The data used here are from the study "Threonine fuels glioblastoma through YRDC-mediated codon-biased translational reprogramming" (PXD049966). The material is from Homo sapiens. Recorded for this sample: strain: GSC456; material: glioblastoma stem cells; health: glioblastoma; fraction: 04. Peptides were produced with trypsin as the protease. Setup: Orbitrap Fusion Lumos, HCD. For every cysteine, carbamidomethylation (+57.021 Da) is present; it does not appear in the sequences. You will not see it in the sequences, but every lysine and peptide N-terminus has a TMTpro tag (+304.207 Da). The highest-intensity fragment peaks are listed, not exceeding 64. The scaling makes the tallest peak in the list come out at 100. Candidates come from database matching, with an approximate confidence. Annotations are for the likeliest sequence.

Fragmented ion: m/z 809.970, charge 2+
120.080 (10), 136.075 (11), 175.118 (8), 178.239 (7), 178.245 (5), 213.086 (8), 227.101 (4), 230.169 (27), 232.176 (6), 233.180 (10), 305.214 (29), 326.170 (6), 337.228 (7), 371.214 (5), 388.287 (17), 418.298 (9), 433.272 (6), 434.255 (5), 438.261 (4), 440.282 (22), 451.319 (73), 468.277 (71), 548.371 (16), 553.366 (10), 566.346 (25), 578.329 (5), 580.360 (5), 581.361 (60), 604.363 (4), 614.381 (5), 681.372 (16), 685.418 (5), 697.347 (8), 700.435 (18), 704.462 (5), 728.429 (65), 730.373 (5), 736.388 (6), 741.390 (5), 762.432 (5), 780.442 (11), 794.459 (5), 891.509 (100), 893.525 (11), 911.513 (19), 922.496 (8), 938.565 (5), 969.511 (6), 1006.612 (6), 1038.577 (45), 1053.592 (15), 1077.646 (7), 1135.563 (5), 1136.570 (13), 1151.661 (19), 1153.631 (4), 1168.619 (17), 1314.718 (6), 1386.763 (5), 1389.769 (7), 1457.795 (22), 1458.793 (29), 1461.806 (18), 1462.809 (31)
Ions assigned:
451.319	y1+
566.346	y2+
681.372	y3+
794.459	y4+
891.509	y5+
1038.577	y6+
1151.661	y7+
468.277	b1+
581.361	b2+
728.429	b3+
938.565	b5+
1053.592	b6+
1168.619	b7+
440.282	a1+
553.366	a2+
700.435	a3+
326.170	internal-PLD
120.080	imm F
136.075	imm Y
305.214	intact tag
Best candidate: YIFPLDDK [0.99]
Modifications: only the fixed ones
Molecular formula: C65[13C]14H121N11[15N]4O20
Calculated mass: 1617.9263 Da
Source protein: Protein mono-ADP-ribosyltransferase PARP4 (PARP4, Q9UKK3)
Position in protein: 657-664